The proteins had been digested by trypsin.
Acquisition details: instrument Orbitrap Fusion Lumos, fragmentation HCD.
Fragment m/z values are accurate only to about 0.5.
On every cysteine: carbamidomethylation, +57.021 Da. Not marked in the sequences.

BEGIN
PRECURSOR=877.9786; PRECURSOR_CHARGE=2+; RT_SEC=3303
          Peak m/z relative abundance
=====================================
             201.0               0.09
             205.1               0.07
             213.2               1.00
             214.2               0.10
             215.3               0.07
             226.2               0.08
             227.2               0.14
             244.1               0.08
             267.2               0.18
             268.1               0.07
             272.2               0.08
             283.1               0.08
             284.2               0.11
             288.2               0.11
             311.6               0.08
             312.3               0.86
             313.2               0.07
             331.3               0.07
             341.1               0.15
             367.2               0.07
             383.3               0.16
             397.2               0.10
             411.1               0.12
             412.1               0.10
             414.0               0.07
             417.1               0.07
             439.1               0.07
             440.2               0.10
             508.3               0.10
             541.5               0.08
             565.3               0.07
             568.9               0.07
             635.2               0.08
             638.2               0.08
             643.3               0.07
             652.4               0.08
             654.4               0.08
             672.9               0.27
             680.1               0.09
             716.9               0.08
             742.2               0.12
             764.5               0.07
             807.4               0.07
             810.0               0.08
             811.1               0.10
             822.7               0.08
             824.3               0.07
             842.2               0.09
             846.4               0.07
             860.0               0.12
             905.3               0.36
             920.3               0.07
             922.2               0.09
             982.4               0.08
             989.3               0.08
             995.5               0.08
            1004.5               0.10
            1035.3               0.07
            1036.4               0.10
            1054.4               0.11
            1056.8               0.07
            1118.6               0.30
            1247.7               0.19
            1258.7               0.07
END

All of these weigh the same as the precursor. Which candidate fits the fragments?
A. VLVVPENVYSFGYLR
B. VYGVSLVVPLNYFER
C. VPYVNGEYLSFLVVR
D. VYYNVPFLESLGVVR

A, VLVVPENVYSFGYLR.

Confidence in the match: firm, 99%
Identified fragments:
y2	288.2
y7	905.3
y8	1004.5
y9	1118.6
y11^2+	672.9
b2	213.2
b3	312.3
b9-H2O	995.5
a3	284.2
a4	383.3
y4 or b5	508.3
b11 or y10	1247.7